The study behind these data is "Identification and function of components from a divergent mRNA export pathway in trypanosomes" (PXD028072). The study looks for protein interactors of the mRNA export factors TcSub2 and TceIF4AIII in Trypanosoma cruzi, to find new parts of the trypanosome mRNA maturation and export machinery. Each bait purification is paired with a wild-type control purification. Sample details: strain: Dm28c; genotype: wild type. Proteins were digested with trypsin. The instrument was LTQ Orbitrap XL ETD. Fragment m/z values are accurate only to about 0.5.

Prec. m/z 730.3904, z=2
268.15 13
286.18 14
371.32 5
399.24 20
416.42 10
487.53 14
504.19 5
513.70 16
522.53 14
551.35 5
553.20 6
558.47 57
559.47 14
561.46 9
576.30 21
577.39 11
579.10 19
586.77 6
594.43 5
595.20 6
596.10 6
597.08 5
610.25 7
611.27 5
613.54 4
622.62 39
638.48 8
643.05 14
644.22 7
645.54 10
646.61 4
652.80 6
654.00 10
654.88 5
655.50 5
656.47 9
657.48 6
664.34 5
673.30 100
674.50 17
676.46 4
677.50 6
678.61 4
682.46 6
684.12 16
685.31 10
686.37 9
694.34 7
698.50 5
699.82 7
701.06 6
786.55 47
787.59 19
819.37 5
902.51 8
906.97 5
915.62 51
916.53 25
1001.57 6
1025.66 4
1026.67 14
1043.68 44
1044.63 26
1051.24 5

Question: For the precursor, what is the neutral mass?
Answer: 1458.766 Da, which is the difference m/z − 1.00728 multiplied by 2.

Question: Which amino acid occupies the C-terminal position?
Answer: R = arginine.

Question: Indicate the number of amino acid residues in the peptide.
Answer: Length: 13 residues.

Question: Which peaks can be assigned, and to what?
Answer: 286.18 b3-H2O | 399.24 b4-H2O | 416.42 y3 | 487.53 y4 | 522.53 y9++ | 558.47 y5 | 559.47 y5 iso1 | 579.10 y10++ | 622.62 y11++ | 655.50 y6-H2O | 656.47 y6-NH3 or b6-H2O | 673.30 y12++ or y6 | 786.55 y7 | 787.59 y7 iso1 | 902.51 b8 | 915.62 y8 | 916.53 y8 iso1 | 1025.66 y9-H2O | 1026.67 y9-NH3 or b10-H2O | 1043.68 y9 | 1044.63 b10

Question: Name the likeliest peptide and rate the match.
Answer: DTSIQEIDAALKR
ID confidence: 0.99

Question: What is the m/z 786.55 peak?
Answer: The annotation at m/z 786.55 is y7, which stands for the last 7 residues (IDAALKR), charge 1+.